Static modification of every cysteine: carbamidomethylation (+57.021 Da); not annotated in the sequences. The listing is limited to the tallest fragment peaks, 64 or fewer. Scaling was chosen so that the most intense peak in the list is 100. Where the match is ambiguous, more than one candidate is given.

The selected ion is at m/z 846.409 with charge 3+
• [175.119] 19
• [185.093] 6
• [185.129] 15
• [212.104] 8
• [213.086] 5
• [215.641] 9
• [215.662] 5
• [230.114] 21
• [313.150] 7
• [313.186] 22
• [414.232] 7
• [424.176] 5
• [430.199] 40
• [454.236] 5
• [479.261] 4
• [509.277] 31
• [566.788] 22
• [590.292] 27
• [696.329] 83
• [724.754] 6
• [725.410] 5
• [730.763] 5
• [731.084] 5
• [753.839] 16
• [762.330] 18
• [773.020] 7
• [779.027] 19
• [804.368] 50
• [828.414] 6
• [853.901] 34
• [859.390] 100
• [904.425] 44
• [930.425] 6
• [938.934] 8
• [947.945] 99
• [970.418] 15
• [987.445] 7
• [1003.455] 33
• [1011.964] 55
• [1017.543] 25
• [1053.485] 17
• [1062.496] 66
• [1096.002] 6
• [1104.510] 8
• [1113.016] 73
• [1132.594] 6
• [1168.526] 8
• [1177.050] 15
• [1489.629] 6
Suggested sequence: LAQTTQSTVTDGSDDGAATSTTRPR (prob. 99%)
Mods: none; Formula: C100H169N33O44; Monoisotopic mass: 2536.2001 Da; Bonds covered: 13 of 24; Protein match: Uncharacterized protein (FRAAL5536, Q0REE1); Residues: 65-89; Organism: Frankia alni; Observed mass: 2536.205 Da; Stretches of unproven order: L1-A2, G12-D14, G16-P24
What each peak is: 175.119: y_1 +R, 1017.543: y_10, 509.277: y_10 2+, 566.788: y_11 2+ +D, 696.329: y_14 2+ +GSD, 753.839: y_15 2+ +D, 804.368: y_16 2+ +T, 853.901: y_17 2+ +V, 904.425: y_18 2+ +T, 947.945: y_19 2+ +S, 1011.964: y_20 2+ +Q, 1062.496: y_21 2+ +T, 1113.016: y_22 2+ +T, 1177.050: y_23 2+ +Q, 185.129: b_2 +LA, 313.186: b_3 +Q, 414.232: b_4 +T, 938.934: y_19-H2O 2+, 1003.455: y_20-NH3 2+, 1053.485: y_21-H2O 2+, 1104.510: y_22-NH3 2+, 1168.526: y_23-NH3 2+, 212.104: int(QT-H2O), 230.114: int(QT)

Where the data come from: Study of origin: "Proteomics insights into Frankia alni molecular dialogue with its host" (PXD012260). Taxon: Frankia alni ACN14a. Sample conditions: strain: ACN14a. Digested with trypsin. Instrument = Q Exactive.